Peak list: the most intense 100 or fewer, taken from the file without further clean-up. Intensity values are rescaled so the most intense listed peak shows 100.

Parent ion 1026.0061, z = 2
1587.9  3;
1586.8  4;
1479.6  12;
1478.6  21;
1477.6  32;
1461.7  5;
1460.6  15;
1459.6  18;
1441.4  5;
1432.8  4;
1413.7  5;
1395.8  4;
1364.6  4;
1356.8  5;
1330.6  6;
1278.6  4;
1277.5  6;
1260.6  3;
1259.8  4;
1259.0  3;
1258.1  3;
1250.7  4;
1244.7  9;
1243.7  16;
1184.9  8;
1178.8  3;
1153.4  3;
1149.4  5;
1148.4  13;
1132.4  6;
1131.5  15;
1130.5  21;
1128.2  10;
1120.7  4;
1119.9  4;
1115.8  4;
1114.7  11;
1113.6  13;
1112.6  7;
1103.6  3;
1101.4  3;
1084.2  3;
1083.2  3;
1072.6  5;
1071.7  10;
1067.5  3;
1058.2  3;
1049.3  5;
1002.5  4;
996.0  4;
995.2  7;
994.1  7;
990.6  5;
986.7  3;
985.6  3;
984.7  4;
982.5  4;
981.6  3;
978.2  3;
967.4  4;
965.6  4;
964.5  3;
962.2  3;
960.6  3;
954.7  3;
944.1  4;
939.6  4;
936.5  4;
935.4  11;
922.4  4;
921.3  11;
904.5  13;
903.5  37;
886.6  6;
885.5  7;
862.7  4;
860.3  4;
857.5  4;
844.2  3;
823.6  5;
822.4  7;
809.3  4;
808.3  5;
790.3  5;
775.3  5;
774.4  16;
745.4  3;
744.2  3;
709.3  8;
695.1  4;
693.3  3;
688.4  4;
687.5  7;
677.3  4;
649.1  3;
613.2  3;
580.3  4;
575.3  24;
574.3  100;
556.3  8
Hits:
  GM[Oxidation]M[Oxidation]LDDLLQVESIPGSVSK - 99%
Chemical formula: C86H147N21O32S2
Explained intensity: 58%
Cleavages seen: 9 of 18
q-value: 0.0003
Stretches of unproven order: G1-L4, P14-K19
Peaks accounted for:
556.3 y6-H2O
574.3 y6
575.3 y6 isotope
677.3 b6-H2O
695.1 b6
774.4 y8
775.3 y8 isotope
790.3 b7-H2O
808.3 b7
903.5 y9
904.5 y9 isotope
921.3 b8
922.4 b8 isotope
1002.5 y10
1112.6 y11-H2O
1113.6 y11-NH3
1114.7 y11-NH3 isotope
1130.5 y11
1131.5 y11 isotope
1148.4 b10
1149.4 b10 isotope
1243.7 y12
1244.7 y12 isotope
1277.5 b11
1278.6 b11 isotope
1356.8 y13
1364.6 b12
1459.6 b13-H2O
1477.6 b13
1478.6 b13 isotope
1586.8 y15
1587.9 y15 isotope

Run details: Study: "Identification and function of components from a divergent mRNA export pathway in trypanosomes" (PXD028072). Sample origin: Trypanosoma cruzi Dm28c. The study looks for protein interactors of the mRNA export factors TcSub2 and TceIF4AIII in Trypanosoma cruzi, to find new parts of the trypanosome mRNA maturation and export machinery. Each bait purification is paired with a wild-type control purification. Sample details: strain: Dm28c; treatment: pull-down bait TcSub2. Protease: trypsin. Note that the instrument was LTQ Orbitrap XL ETD. Expect fragment mass errors of up to 0.5 m/z.